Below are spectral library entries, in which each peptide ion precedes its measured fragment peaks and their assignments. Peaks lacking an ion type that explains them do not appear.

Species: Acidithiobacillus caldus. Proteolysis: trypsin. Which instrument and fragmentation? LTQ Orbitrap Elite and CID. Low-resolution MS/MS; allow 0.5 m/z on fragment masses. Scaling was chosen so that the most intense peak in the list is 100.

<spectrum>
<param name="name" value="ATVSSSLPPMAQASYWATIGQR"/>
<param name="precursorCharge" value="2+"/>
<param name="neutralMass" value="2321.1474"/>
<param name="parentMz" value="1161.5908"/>
<Mz>360.2 574.3 628.4 645.4 646.4 831.5 832.4 839.3 895.5 971.5 994.6 995.6 1081.6 1082.7 1280.8 1281.7 1351.8 1352.9 1580.0 1581.0 1676.9 1677.9 1678.9 1964.1</Mz>
<int>4 6 11 6 6 8 3 100 3 3 4 3 7 5 8 8 6 4 6 5 83 97 46 3</int>
<annotation>"y3" "y5" "b7-H2O or y6-NH3" "y6" "b7" "y7" "y7 13C" "y15^2" "y16^2" "b10" "y8" "y8 13C" "y9" "y9 13C" "y11" "y11 13C" "y12" "y12 13C" "y14" "y14 13C" "y15" "b16" "b16 13C" "y18"</annotation>
</spectrum>
Posterior probability: 0.99